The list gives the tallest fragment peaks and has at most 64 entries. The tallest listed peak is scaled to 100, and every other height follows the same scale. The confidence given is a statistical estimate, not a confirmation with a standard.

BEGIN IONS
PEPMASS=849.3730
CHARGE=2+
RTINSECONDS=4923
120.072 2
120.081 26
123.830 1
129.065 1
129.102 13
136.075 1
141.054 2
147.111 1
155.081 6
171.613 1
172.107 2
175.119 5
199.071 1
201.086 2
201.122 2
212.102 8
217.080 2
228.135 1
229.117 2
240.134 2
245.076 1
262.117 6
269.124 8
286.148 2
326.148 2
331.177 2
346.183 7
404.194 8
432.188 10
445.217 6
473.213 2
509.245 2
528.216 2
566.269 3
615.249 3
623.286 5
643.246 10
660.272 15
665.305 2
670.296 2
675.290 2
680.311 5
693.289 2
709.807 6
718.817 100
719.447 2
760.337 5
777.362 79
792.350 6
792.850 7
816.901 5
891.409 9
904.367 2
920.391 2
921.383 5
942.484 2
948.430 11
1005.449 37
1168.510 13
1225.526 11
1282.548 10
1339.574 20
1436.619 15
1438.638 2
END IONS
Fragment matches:
- 175.12: y1 +R
- 346.18: y3 +GN
- 509.25: y4 +Y
- 566.27: y5 +G
- 623.29: y6 +G
- 680.31: y7 +G
- 777.36: y8 +P
- 891.41: y9 +N
- 948.43: y10 +G
- 1005.45: y11 +G
- 1168.51: y12 +Y
- 1225.53: y13 +G
- 1282.55: y14 +G
- 1339.57: y15 +G
- 670.30: y15^2+
- 1436.62: y16 +P
- 718.82: y16^2+
- 792.35: y17^2+ +F
- 262.12: b3 +GGF
- 473.21: b6 +PGG
- 693.29: b8 +GY
- 921.38: b11 +GGN
- 760.34: y8-17
- 675.29: b8-18
- 904.37: b11-17
- 445.22: a6
- 665.31: a8
- 155.08: PG internal
- 212.10: NP internal
- 269.12: GNP internal
- 326.15: GGNP internal
- 432.19: PGGGY internal
- 120.08: imm. F
- 136.08: imm. Y
- 792.85: y17^2+ M+1
Candidate: GGFPGGGYGGNPGGGYGNR
Reliability: almost certain, 99%
Mods: none | Chemical formula: C73H100N24O24 | Calculated mass: 1696.7342 Da | Mass error: -1.6 ppm | Intensity explained: 82% | Backbone bonds with an ion: 16 of 18 | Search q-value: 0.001 | Cleavage: one end was not made by the enzyme

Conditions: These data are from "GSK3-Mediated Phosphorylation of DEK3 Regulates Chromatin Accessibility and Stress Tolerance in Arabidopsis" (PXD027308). organism=Arabidopsis thaliana. Recorded for this sample: material: seedling nuclei; time: 10 days old; genotype: DEK3 T313A-GFP (phospho-null); treatment: GFP immunoprecipitation; extract: anti-GFP pull-down of cross-linked nuclear extract. Proteins were cut into peptides with trypsin. Spectra were acquired by HCD fragmentation; the instrument was Q Exactive.